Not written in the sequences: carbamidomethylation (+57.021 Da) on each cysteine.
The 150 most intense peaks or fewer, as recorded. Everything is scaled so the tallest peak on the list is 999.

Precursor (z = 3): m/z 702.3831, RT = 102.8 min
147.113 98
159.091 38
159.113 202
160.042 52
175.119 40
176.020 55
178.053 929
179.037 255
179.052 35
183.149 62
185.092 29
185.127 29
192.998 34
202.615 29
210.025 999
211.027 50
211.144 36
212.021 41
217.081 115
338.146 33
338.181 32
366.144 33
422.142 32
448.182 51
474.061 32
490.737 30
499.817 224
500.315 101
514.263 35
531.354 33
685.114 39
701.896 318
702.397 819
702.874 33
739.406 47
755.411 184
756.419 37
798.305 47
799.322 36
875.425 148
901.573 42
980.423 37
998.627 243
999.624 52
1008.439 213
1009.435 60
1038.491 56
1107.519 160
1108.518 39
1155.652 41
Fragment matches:
147.11	y1
448.18	b8^2+
499.82	y9^2+
500.32	y9^2+ isotope
531.35	y5
798.31	b7
901.57	y8
998.63	y9
999.62	y9 isotope
1008.44	b9
1009.44	b9 isotope
1107.52	b10
1108.52	b10 isotope
Leading candidate: LMDHEDGPLVPEKILVATK
Posterior probability: 90%
Mods: none
Chemical formula: C94H157N23O29S
Mass error: +1.7 ppm
Intensity explained: 21%
Residues the ladder does not order: L1-G7, E12-I14, L15-T18

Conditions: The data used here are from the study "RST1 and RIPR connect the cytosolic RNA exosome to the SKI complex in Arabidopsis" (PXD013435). Sample from Arabidopsis thaliana. Sample conditions: strain: Col-0; material: flower buds. The protein sample was treated with trypsin for digestion. The instrument in this experiment was Q Exactive.